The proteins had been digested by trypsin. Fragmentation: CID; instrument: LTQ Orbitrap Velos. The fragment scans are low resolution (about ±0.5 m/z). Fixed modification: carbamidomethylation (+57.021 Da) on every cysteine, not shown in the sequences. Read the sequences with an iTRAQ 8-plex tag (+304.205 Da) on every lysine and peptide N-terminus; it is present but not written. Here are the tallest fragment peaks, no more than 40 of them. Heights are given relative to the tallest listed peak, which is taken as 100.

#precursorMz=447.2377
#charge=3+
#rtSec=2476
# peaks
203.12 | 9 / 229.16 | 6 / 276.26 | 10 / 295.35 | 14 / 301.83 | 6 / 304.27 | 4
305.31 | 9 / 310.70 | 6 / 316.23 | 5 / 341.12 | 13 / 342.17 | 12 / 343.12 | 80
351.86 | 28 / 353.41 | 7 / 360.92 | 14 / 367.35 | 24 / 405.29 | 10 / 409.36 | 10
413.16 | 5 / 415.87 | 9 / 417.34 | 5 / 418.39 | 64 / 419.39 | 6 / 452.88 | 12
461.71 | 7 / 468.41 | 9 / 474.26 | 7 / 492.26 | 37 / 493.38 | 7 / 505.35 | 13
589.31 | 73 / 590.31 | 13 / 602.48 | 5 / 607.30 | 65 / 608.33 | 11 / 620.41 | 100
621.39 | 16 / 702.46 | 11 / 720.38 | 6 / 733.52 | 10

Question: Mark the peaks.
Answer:
- 276.26: y2
- 295.35: y5-H2O^2
- 304.27: y5^2
- 351.86: y6-H2O^2
- 360.92: y6^2
- 367.35: b4^2
- 405.29: y3
- 409.36: y7-H2O^2
- 415.87: b5-H2O^2
- 418.39: b1 or y7^2
- 452.88: y8-H2O^2
- 461.71: y8^2
- 468.41: b6^2
- 474.26: y4-H2O
- 492.26: y4
- 493.38: y4 isotope
- 505.35: b2
- 602.48: b3-H2O
- 607.30: y5
- 608.33: y5 isotope
- 620.41: b3
- 621.39: b3 isotope
- 720.38: y6
- 733.52: b4

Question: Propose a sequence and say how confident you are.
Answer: {"LSDLDSETR": "very high"}

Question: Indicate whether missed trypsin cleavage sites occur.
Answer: Zero missed sites.